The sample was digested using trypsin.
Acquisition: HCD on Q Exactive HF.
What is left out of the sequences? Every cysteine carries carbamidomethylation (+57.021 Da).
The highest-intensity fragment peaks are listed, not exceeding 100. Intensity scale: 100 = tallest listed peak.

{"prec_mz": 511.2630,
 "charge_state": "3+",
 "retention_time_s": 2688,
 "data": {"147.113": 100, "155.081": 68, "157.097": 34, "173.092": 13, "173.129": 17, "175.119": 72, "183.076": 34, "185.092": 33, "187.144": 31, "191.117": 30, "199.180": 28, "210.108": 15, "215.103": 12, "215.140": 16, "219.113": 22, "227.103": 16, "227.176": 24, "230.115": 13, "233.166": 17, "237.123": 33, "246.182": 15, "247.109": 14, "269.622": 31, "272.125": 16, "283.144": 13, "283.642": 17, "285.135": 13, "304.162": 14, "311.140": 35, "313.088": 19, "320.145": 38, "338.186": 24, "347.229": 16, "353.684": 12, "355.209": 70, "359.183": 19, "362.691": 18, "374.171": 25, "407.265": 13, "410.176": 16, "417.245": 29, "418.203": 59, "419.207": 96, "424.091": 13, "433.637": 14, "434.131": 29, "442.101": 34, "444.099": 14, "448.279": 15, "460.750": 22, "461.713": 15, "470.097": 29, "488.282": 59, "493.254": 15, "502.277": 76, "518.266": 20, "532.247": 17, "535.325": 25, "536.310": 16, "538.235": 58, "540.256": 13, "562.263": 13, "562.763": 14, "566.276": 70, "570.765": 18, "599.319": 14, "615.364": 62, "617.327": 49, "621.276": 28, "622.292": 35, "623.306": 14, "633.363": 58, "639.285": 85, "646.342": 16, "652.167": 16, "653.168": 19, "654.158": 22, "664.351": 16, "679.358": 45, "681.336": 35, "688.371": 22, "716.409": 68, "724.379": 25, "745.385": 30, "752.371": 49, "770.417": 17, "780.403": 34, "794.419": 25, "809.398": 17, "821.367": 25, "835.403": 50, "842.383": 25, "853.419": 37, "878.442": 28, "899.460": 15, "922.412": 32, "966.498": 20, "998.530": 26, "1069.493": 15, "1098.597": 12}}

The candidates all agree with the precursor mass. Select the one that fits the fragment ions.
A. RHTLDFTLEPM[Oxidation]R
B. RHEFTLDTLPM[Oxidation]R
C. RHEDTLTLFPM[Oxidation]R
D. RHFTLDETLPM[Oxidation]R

Which one? C, RHEDTLTLFPM[Oxidation]R.

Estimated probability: 0.99
Labelled peaks:
y1+ 175.119
y3++ 210.108
b4++ 269.622
y4++ 283.642
b5-H2O++ 311.140
b5++ 320.145
y3-CH4SO+ 355.209
b7-H2O++ 418.203
y3+ 419.207
y4-CH4SO+ 502.277
b4+ 538.235
y4+ 566.276
y5-CH4SO+ 615.364
b5-H2O+ 621.276
b5+ 639.285
y5+ 679.358
y6-CH4SO+ 716.409
b6+ 752.371
y6+ 780.403
b7-H2O+ 835.403
b7+ 853.419
b8+ 966.498